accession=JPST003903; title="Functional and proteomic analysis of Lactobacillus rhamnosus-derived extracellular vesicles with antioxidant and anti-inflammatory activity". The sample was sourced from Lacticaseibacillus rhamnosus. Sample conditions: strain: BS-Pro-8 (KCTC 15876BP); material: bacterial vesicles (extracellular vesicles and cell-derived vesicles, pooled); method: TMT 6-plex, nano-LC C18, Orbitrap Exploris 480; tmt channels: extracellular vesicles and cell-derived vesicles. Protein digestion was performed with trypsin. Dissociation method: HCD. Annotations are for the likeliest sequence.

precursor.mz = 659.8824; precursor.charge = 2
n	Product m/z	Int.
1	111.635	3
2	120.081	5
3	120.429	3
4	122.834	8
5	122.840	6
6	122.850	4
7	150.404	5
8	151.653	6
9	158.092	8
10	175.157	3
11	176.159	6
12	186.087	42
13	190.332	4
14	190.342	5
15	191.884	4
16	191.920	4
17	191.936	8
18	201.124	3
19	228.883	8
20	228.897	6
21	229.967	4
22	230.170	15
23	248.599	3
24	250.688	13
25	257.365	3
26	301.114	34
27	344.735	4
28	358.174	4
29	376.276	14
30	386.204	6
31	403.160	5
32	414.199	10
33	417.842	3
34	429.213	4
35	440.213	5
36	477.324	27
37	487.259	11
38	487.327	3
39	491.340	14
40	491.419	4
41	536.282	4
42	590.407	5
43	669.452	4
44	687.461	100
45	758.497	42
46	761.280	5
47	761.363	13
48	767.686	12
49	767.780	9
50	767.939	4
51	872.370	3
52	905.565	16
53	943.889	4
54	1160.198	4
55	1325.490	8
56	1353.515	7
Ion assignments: 376.276 y1 +K(+229.16), 477.324 y2 +T, 590.407 y3 +I, 687.461 y4 +P, 758.497 y5 +A, 905.565 y6 +F, 186.087 b2 +NA, 301.114 b3 +D, 414.199 b4 +L, 669.452 y4-H2O, 158.092 a2, 386.204 a4, 120.081 imm(F), 230.170 intact tag
Shortlist:
  NADLFAPITK(+229.16), 99%
Modified residues: a TMT 6/10/11-plex tag on K10 | Monoisotopic mass: 1317.7495 Da | Mass error: +0.5 ppm | Cleavages seen: 8 of 9 | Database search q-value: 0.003 | Neutral mass: 1317.750 Da